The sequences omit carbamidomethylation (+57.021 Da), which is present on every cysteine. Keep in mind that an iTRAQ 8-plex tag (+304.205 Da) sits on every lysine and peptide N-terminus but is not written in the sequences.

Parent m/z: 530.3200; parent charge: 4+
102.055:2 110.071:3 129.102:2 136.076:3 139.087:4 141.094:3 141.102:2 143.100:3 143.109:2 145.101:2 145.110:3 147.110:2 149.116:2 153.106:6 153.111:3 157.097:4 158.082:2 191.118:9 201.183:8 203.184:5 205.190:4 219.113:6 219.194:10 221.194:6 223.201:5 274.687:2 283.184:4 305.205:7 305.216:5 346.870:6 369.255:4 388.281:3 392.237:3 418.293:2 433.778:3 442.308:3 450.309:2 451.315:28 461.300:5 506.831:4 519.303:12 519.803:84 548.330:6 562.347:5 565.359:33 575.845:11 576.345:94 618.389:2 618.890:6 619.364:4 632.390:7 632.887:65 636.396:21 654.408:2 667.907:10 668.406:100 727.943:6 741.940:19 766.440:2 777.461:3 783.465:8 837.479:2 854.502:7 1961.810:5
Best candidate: KEGDIIAFANK (confidence 99%)
Modifications: only the fixed ones
Formula: C75[13C]21H160N23[15N]3O26
Calculated mass: 2117.2613 Da
Error: -4.9 ppm
Share of listed intensity explained: 74%
Backbone bonds with an ion: 9 of 10
Ion assignments: 102.055: immonium E | 191.118: AF-CO internal | 219.113: AF internal | 283.184: y2++ | 305.216: tag ion | 369.255: b1++ | 392.237: y4++ | 433.778: b2++ | 451.315: y1 | 519.803: b4++ | 548.330: y2-NH3 | 565.359: y2 | 576.345: b5++ | 618.389: y3-H2O | 619.364: y3-NH3 | 632.887: b6++ | 636.396: y3 | 668.406: b7++ | 741.940: b8++ | 766.440: y4-NH3 | 777.461: b9++ | 783.465: y4 | 837.479: y5-NH3 | 854.502: y5

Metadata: Taxonomy: Phaeodactylum tricornutum. Experimental condition: material: cells; fraction: fraction 1. The mass spectrometer used for acquisition was LTQ Orbitrap Velos.